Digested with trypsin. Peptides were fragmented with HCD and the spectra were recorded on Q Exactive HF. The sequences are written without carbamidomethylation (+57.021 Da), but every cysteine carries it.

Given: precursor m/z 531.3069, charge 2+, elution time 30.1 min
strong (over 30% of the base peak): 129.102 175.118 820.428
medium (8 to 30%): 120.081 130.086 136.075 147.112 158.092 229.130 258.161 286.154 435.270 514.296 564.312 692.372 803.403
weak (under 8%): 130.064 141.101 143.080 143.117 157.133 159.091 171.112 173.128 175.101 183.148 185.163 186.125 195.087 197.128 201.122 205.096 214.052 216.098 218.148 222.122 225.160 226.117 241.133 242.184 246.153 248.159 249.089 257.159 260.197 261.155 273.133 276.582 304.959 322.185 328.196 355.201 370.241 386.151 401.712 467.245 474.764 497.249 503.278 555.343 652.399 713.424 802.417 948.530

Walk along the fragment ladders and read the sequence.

For precursor m/z 531.3069 and charge 2+: neutral mass 1060.599 Da.

With water plus a proton (19.018) as the starting point, the y ladder from the C-terminus reads:
y1 175.118: +156.100 = R
y2 322.185: +147.067 = F
y3 435.270: +113.085 = L/I
y4 564.312: +129.042 = E
y5 692.372: +128.060 = Q
y6 820.428: +128.056 = Q
y7 948.530: +128.102 = K
Delta (MH+ - last y): 113.08 = L/I

b ions read from the N-terminal end; the starting point is a proton (1.007):
b2 242.184: +241.177 = tentatively K + L/I, order unknown
b3 370.241: +128.057 = Q

Matched peptide: LKQQELFR. Calculated mass: 1060.603 Da. These steps cannot tell L from I.

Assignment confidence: 0.99
Ion assignments:
| m/z | ion |
|---|---|
| 120.08 | immonium F |
| 158.09 | y1-NH3 |
| 175.12 | y1 |
| 225.16 | b2-NH3 |
| 242.18 | b2 |
| 322.19 | y2 |
| 370.24 | b3 |
| 401.71 | y6-H2O^2 |
| 435.27 | y3 |
| 474.76 | y7^2 |
| 564.31 | y4 |
| 692.37 | y5 |
| 802.42 | y6-H2O |
| 803.40 | y6-NH3 |
| 820.43 | y6 |
| 948.53 | y7 |